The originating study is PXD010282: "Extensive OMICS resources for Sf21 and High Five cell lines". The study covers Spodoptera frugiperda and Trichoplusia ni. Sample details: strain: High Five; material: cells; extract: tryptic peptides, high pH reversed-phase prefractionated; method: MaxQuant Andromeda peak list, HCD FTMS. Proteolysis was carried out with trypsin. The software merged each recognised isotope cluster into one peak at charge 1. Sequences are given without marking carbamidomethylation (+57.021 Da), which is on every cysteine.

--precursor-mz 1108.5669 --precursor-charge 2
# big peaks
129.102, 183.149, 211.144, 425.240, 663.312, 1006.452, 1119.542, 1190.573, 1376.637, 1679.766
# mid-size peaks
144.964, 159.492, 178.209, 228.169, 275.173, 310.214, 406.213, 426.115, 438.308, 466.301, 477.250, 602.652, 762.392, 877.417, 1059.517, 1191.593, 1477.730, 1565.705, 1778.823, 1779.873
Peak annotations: 129.102 y(1)-H2O, 211.144 b(2)-NH3, 228.169 b(2), 275.173 y(2), 310.214 int PLV, 406.213 y(3), 425.240 int PLVD, 438.308 b(4), 477.250 y(4), 663.312 y(6), 762.392 y(7), 877.417 y(8), 1006.452 y(9), 1119.542 y(10), 1190.573 y(11), 1376.637 y(12), 1679.766 y(15), 1778.823 y(16)
Match: VKPLVDSTWALEDVGEAMQK [0.99]
Modifications: none
Chemical formula: C98H158N24O32S
Matched intensity: 75%
Bond coverage: 13 of 19
Residues the ladder does not order: V1-K2, P3-L4, D6-T8, G15-E16, Q19-K20